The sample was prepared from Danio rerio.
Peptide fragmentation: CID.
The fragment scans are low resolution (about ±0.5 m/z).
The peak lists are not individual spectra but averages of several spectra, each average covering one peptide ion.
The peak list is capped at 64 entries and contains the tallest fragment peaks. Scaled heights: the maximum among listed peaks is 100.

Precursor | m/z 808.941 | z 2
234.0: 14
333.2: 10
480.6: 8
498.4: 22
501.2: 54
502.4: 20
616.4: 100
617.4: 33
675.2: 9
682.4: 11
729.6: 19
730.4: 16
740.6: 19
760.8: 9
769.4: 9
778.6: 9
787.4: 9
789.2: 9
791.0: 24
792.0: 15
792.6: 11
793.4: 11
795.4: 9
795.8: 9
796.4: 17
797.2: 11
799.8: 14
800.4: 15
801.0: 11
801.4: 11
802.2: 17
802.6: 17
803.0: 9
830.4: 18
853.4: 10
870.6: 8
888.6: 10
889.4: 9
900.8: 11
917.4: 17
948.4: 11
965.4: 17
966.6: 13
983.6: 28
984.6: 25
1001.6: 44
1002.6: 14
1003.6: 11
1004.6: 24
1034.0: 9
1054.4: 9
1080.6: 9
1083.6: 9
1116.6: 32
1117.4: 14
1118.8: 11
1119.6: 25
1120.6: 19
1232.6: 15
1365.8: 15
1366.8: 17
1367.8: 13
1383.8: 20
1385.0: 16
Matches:
* GTLLIDSSTIDPAVSK | firm, 99%
Monoisotopic mass: 1615.8669 Da
Matched intensity: 56%
Backbone bonds with an ion: 10 of 15
Residues the ladder does not order: G1-L4, P12-A13, S15-K16
Peaks accounted for: y3 = 333.2 | b5 = 498.4 | y5 = 501.2 | y5 M+1 = 502.4 | y6 = 616.4 | y6 M+1 = 617.4 | b7-H2O = 682.4 | y7 = 729.6 | b8-H2O = 769.4 | b8 = 787.4 | y8 = 830.4 | b9-H2O = 870.6 | b9 = 888.6 | y9 = 917.4 | b10-H2O = 983.6 | b10 = 1001.6 | b10 M+1 = 1002.6 | y10 = 1004.6 | b11 = 1116.6 | b11 M+1 = 1117.4 | y11 = 1119.6 | y11 M+1 = 1120.6 | y12 = 1232.6 | b14-H2O = 1365.8 | b14 = 1383.8 | b14 M+1 = 1385.0